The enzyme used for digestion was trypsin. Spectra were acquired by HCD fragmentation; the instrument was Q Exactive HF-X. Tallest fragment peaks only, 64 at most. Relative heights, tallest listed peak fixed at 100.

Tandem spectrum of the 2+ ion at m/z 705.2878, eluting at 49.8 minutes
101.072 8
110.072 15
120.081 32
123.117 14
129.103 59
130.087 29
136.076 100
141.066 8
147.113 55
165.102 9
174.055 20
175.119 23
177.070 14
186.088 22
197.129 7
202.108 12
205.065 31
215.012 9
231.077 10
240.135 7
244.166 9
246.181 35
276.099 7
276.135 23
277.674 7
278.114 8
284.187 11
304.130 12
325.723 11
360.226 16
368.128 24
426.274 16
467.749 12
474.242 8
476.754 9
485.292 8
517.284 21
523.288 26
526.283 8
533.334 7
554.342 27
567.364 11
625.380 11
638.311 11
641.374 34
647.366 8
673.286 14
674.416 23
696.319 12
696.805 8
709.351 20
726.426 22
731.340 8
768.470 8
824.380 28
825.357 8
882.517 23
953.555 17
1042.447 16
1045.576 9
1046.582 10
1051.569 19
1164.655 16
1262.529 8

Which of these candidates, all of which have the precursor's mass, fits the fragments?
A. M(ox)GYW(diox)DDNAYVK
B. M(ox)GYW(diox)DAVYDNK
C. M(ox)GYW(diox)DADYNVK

Final answer: C, M(ox)GYW(diox)DADYNVK. Matching b and y ions: 8 for A, 8 for B and 11 for C.

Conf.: 90%
Fragment ions:
- 147.113: y1
- 246.181: y2
- 360.226: y3
- 523.288: y4
- 638.311: y5
- 709.351: y6
- 824.380: y7
- 1042.447: y8
- 1262.529: y10
- 205.065: b2
- 368.128: b3
- 129.103: y1-H2O
- 130.087: y1-NH3
- 141.066: b2-CH4SO
- 304.130: b3-CH4SO
- 177.070: a2
- 673.286: parent-CH4SO++
- 136.076: Imm-Y